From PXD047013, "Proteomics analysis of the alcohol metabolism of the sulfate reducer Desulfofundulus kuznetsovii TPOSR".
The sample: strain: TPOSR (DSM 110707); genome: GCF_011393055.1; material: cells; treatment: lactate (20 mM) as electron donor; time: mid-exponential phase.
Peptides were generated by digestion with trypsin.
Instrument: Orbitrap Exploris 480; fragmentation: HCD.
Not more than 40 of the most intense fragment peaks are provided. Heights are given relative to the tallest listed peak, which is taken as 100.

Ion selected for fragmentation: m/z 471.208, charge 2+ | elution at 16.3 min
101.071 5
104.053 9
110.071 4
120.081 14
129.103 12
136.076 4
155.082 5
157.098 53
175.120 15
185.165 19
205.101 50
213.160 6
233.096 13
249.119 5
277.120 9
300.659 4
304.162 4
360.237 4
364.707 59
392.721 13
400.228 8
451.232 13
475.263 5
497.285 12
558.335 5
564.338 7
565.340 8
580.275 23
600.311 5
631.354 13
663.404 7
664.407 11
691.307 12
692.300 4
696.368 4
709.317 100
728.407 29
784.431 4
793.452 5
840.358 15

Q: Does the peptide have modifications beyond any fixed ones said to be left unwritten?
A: No reportable modification.

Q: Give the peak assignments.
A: y1 +R at 175.120, y2 +E at 304.162, y3 +F at 451.232, y4 +E at 580.275, y5 +E at 709.317, y6 +M at 840.358, b2 +TM at 233.096, y5-H2O at 691.307, a2 at 205.101, internal EF at 277.120, immonium M at 104.053, immonium F at 120.081

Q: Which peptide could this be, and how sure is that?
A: TMEEFER (0.99)

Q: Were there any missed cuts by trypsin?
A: No site was missed.

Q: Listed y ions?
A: y1, y2, y3, y4, y5 and y6.

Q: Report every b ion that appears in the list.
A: b2.

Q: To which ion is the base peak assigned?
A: It is y5 at m/z 709.317: the last 5 residues (EEFER), charge 1+.